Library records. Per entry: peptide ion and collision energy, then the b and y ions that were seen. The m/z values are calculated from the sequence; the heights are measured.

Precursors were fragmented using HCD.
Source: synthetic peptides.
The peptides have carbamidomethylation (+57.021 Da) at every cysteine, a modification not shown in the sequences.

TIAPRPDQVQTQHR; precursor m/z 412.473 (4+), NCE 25
175.12,0.070[y1+] 181.10,0.030[y4+++] 215.14,0.210[b2+]
271.15,0.040[y4++] 286.18,0.020[b3+] 312.18,0.070[y2+]
335.17,0.040[y5++] 384.71,0.040[y6++] 440.24,0.110[y3+]
448.74,0.020[y7++] 454.57,0.250[y11+++] 478.25,1.000[y12+++]
515.95,0.060[y13+++] 541.28,0.350[y4+] 554.78,0.020[y9++]
632.83,0.020[y10++] 669.34,0.310[y5+] 681.36,0.170[y11++]
716.87,0.030[y12++] 768.41,0.040[y6+]

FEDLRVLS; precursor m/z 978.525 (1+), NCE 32
277.12,0.020[b2+] 392.15,0.110[b3+] 474.30,0.030[y4+]
505.23,0.030[b4+] 587.39,1.000[y5+] 661.33,0.140[b5+]
702.41,0.100[y6+] 760.40,0.050[b6+] 873.48,0.120[b7+]

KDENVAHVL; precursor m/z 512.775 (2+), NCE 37
132.10,0.070[y1+] 231.17,0.160[y2+] 244.13,0.080[b2+]
368.23,0.260[y3+] 373.17,0.050[b3+] 397.69,0.350[b7++]
439.27,0.110[y4+] 447.23,0.030[b8++] 487.21,0.060[b4+]
538.33,0.020[y5+] 586.28,0.170[b5+] 652.38,0.030[y6+]
657.32,1.000[b6+] 794.38,0.370[b7+] 896.45,0.100[y8+]

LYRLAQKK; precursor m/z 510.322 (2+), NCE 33
147.11,0.770[y1+] 275.21,0.240[y2+] 277.15,0.070[b2+]
433.26,0.180[b3+] 437.27,0.060[b7++] 453.78,0.050[y7++]
546.34,0.080[b4+] 587.39,0.060[y5+] 617.38,0.370[b5+]
745.44,0.820[b6+] 873.53,1.000[b7+] 906.55,0.070[y7+]

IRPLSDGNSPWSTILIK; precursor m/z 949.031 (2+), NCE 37
147.11,0.620[y1+] 260.20,0.440[y2+] 270.19,0.410[b2+]
373.28,0.230[y3+] 470.75,0.200[b9++] 480.33,0.090[b4+]
486.36,0.090[y4+] 519.27,0.320[b10++] 567.36,0.050[b5+]
587.41,0.060[y5+] 612.31,0.340[b11++] 655.83,0.110[b12++]
674.44,0.040[y6+] 682.39,0.740[b6+] 706.35,0.110[b13++]
739.41,0.070[b7+] 853.45,0.270[b8+] 940.48,1.000[b9+]
957.58,0.040[y8+] 1223.62,0.250[b11+] 1310.65,0.080[b12+]
1411.70,0.280[b13+] 1524.78,0.170[b14+] 1627.87,0.040[y15+]
1637.86,0.140[b15+]

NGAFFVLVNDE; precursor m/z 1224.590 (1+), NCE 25
172.07,0.030[b2+] 243.11,0.220[b3+] 263.09,0.040[y2+]
377.13,0.220[y3+] 390.18,0.350[b4+] 476.20,0.140[y4+]
537.25,0.500[b5+] 589.28,0.320[y5+] 636.31,1.000[b6+]
688.35,0.230[y6+] 749.40,0.930[b7+] 835.42,0.180[y7+]
848.47,0.520[b8+] 962.51,0.100[b9+] 982.49,0.050[y8+]
1077.54,0.140[b10+]

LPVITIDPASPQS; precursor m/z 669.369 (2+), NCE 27
234.11,0.040[y2+] 310.21,0.120[b3+] 331.16,1.000[y3+]
418.19,0.120[y4+] 423.30,0.060[b4+] 524.34,0.080[b5+]
586.28,0.080[y6+] 637.43,0.060[b6+] 752.46,0.310[b7+]
920.55,0.120[b9+] 1007.58,0.290[b10+]